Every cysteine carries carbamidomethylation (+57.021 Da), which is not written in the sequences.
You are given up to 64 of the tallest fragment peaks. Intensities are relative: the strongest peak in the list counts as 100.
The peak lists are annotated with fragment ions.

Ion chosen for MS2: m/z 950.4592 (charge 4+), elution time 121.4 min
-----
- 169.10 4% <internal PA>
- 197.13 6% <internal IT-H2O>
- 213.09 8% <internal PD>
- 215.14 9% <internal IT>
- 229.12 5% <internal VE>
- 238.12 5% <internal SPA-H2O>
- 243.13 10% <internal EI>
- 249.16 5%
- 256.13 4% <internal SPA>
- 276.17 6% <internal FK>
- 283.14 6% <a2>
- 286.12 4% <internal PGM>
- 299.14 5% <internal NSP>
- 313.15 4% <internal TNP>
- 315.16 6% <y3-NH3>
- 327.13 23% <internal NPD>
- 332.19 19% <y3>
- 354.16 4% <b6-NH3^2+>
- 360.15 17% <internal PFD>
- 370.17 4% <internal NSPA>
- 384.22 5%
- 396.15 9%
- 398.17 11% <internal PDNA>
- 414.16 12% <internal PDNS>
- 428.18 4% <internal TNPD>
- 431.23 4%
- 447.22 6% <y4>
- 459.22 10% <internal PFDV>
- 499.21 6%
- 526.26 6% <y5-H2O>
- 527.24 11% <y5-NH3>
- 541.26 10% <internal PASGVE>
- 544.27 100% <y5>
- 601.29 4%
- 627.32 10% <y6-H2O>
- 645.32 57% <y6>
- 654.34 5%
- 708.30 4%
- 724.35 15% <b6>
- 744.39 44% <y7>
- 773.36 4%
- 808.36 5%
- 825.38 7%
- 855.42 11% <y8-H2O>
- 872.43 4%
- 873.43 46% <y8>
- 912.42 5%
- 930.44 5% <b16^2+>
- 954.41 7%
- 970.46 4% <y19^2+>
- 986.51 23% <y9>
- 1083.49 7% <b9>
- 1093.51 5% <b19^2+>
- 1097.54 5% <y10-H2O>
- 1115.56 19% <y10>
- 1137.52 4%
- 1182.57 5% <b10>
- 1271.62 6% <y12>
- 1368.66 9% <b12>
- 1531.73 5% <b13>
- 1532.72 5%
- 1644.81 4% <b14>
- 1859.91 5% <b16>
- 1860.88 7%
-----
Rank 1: YFKPGMPFDVSVYITNPDNSPASGVEIEVTPDNAK, 99%
Monoisotopic mass: 3797.8135 Da | Precursor error: -1.5 ppm | Matched intensity: 87% | Cleavages seen: 17 of 34 | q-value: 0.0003

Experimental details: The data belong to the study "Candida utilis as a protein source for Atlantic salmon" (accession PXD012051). The origin of the sample is Salmo salar. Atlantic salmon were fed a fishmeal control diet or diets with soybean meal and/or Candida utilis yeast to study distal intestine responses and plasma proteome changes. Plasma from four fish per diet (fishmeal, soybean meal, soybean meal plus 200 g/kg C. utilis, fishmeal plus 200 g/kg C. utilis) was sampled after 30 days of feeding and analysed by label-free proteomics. Conditions of this sample: material: blood plasma. Proteins were digested with trypsin. Spectrometer: Q Exactive.